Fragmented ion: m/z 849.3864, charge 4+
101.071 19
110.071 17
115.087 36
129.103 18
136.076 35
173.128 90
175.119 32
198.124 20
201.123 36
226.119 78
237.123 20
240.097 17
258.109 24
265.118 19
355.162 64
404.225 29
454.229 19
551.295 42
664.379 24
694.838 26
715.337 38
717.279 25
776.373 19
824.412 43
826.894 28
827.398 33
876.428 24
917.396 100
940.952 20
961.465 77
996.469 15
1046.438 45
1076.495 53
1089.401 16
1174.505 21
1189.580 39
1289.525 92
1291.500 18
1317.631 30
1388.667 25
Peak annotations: 175.119 y1, 404.225 y3, 551.295 y4, 664.379 y5, 824.412 y6, 961.465 y7, 1076.495 y8, 1189.580 y9, 1317.631 y10, 1388.667 y11, 694.838 y11²⁺, 776.373 y12²⁺, 826.894 y13²⁺, 876.428 y14²⁺, 940.952 y15²⁺, 201.123 b2, 715.337 b6, 917.396 b8, 1046.438 b9, 1174.505 b10, 1289.525 b11, 996.469 y16-NH3²⁺, 173.128 a2, 198.124 PQ-CO internal, 226.119 PQ internal, 237.123 TY-CO internal, 240.097 EQ-H2O internal, 258.109 EQ internal, 265.118 TY internal, 355.162 PQE internal, 454.229 PQEV internal, 101.071 Imm-Q, 110.071 Imm-H, 136.076 Imm-Y, 827.398 y13²⁺+i
Ranked matches:
1. TVNREDSDEQDPQEVTYAQLDHC[+57.0215]IFTQR, 99%
Modifications: carbamidomethylation on C23 | Molecular formula: C141H216N42O54S | Explained intensity: 92% | Precursor neutral mass: 3393.516 Da | Order taken from the database: T1-V2, N3-D6, S7-D8, P12-Q13, T26-Q27

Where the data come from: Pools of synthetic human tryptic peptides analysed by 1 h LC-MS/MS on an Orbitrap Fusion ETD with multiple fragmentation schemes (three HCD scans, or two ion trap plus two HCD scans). Sample conditions: run type: standard. These are HCD spectra. The sample consists of synthetic peptides.